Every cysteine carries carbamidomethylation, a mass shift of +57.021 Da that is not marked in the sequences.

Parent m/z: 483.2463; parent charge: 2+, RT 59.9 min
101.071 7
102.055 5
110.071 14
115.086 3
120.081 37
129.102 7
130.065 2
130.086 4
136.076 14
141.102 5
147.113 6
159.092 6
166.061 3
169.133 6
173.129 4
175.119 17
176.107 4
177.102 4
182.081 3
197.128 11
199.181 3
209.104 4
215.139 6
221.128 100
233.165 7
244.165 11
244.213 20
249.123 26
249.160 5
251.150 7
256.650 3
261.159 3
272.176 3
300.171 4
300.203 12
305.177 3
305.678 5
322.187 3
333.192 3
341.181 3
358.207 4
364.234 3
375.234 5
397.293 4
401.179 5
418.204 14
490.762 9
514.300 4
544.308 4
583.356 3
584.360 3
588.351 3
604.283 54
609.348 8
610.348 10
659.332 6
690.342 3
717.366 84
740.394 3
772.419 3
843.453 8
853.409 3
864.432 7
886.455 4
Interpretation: TFLWNER
Posterior probability: 99%
Mods: none; Elemental formula: C45H64N12O12; Share of listed intensity explained: 57%; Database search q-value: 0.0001; From protein: leucine--tRNA ligase (EHI_161970, C4M6P0); Protein positions: 889-895; Residues the ladder does not order: N5-E6
Annotation: imm E 102.055, imm F 120.081, imm W 159.092, y1 175.119, a2 221.128, internal FL-28 233.165, b2 249.123, internal FL 261.159, internal LW-28 272.176, internal LW 300.171, y3-17 401.179, y3 418.204, y4 604.283, y5 717.366, y6 864.432
Probably mixed in: ELILHAIDSVNPK/3 at m/z 483.61, with y1 147.113, y2 244.165, y3 358.207, y5 544.308, y6 659.332, y7 772.419, y8 843.453

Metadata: The sample originates from Entamoeba histolytica HM-1:IMSS. Conditions of this sample: strain: HM-1:IMSS; material: trophozoites; genotype: empty vector (pEhEx-HA mock); treatment: DSP crosslinking; medium: BIS medium; extract: anti-HA co-immunoprecipitation eluate. The enzyme used for digestion was trypsin. Spectrometer: Orbitrap Fusion Lumos.